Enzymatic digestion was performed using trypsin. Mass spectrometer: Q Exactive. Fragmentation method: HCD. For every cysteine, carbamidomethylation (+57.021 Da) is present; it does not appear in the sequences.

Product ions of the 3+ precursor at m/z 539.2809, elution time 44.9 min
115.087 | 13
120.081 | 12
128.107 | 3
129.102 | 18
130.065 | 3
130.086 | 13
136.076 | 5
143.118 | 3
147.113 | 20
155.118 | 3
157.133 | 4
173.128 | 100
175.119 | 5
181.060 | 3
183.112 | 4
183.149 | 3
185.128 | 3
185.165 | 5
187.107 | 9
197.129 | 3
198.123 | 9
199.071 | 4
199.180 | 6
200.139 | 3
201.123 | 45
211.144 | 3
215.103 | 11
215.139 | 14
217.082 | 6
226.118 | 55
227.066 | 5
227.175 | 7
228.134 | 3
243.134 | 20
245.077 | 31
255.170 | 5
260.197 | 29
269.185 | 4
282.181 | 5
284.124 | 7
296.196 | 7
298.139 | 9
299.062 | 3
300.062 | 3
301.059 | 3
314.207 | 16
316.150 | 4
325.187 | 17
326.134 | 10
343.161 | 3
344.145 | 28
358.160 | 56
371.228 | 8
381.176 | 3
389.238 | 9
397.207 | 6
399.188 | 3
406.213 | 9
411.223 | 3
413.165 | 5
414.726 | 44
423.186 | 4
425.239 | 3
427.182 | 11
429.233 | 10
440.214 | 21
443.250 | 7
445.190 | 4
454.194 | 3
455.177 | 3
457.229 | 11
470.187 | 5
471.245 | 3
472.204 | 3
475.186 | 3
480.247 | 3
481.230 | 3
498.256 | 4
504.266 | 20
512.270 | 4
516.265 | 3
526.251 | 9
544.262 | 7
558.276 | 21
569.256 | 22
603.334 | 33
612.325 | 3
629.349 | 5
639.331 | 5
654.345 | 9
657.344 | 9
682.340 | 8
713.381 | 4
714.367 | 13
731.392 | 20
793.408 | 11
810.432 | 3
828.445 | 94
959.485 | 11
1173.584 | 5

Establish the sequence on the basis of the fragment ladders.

In neutral form, the 3+ precursor at m/z 539.2809 has a mass of 1614.821 Da.

y ions in order from the C-terminus, measured from water plus a proton (19.018):
y1 147.113: +128.095 = K
y2 260.197: +113.084 = L/I
y3 389.238: +129.041 = E
y4 504.266: +115.028 = D
y5 603.334: +99.068 = V
y6 731.392: +128.058 = Q
y7 828.445: +97.053 = P
y8 959.485: +131.040 = M
y10 1173.584: +214.099 = a gap, perhaps D + V
The whole peptide (MH+) lies 442.24 above the last y ion, matching residues left unassigned

b series, read from the N-terminus, beginning at a proton (1.007):
b2 201.123: +200.116 = a gap, perhaps L/I + S, or T + V
b3 314.207: +113.084 = L/I
b4 443.250: +129.043 = E
b5 558.276: +115.026 = D
b6 657.344: +99.068 = V

Sequence with mass gaps: [200.116]LEDVMPQVDELK. Any L could be I.

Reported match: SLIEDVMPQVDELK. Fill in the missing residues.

Gap 200.116 -> SL (200.116)
The peptide's calculated mass is 1614.817 Da.

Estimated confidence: secure, 99%
Explained peaks: 129.10 (y1-H2O) | 130.09 (y1-NH3) | 147.11 (y1) | 173.13 (a2) | 183.11 (b2-H2O) | 187.11 (int DV-CO) | 198.12 (int PQ-CO) | 199.18 (int LI-CO) | 200.14 (int QV-CO) | 201.12 (b2) | 215.10 (int DV) | 215.14 (int IE-CO) | 217.08 (int ED-CO) | 226.12 (int PQ) | 227.07 (int ED-H2O) | 227.18 (int LI) | 228.13 (int QV) | 243.13 (int IE) | 245.08 (int ED) | 260.20 (y2) | 296.20 (b3-H2O) | 314.21 (b3) | 325.19 (int PQV) | 326.13 (int EDV-H2O) | 343.16 (int QVD) | 344.15 (int EDV) | 358.16 (int IED) | 371.23 (y3-H2O) | 389.24 (y3) | 406.21 (y7-NH3^2) | 414.73 (y7^2) | 425.24 (b4-H2O) | 440.21 (int PQVD) | 443.25 (b4) | 457.23 (int IEDV) | 471.25 (y8-H2O^2) | 472.20 (int QVDE) | 475.19 (int EDVM) | 480.25 (y8^2) | 504.27 (y4) | 558.28 (b5) | 569.26 (int PQVDE) | 603.33 (y5) | 629.35 (a6) | 639.33 (b6-H2O) | 657.34 (b6) | 682.34 (int PQVDEL) | 713.38 (y6-H2O) | 714.37 (y6-NH3) | 731.39 (y6) | 810.43 (y7-H2O) | 828.45 (y7) | 959.49 (y8) | 1173.58 (y10)